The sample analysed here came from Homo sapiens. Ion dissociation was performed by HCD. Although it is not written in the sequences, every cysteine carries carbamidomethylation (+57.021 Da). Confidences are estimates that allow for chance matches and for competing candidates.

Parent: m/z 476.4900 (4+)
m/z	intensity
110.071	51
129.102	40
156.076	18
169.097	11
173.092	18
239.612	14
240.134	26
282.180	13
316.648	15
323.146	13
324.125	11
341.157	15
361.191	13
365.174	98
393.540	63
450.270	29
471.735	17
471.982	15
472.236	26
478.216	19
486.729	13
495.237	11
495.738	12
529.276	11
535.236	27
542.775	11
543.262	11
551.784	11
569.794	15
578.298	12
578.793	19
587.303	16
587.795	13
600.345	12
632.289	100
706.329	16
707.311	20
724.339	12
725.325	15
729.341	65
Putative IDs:
  EKNSQHPPALAPPGHQGH as its M+1 isotope, probability 90%
PTMs: none
Calculated mass: 1900.9292 Da
Share of listed intensity explained: 82%
Backbone bonds with an ion: 9 of 17
Protein: Zinc transporter ZIP5 (SLC39A5, Q6ZMH5)
Position in protein: 356-373
Order not fixed by the main ion series: E1-H6, P8-L10, Q16-G17
Marked peaks:
110.071	51	H immonium
129.102	40	?
156.076	18	y1
169.097	11	int(PA)
173.092	18	?
239.612	14	y4++
240.134	26	b2-H2O
282.180	13	int(PAL)
316.648	15	y6++
323.146	13	y3-H2O
324.125	11	?
341.157	15	y3
361.191	13	y11+++
365.174	98	y7++
393.540	63	y12+++
450.270	29	int(PPALA)
471.735	17	precursor-H2O++++
471.982	15	precursor-NH3++++
472.236	26	precursor-NH3++++ isotope
478.216	19	y4
486.729	13	b9-NH3++
495.237	11	?
495.738	12	?
529.276	11	?
535.236	27	y5
542.775	11	b10-H2O++
543.262	11	?
551.784	11	b10++
569.794	15	?
578.298	12	b11-H2O++
578.793	19	b11-NH3++
587.303	16	b11++
587.795	13	?
600.345	12	?
632.289	100	y6
706.329	16	b6-H2O
707.311	20	b6-NH3
724.339	12	b6
725.325	15	?
729.341	65	y7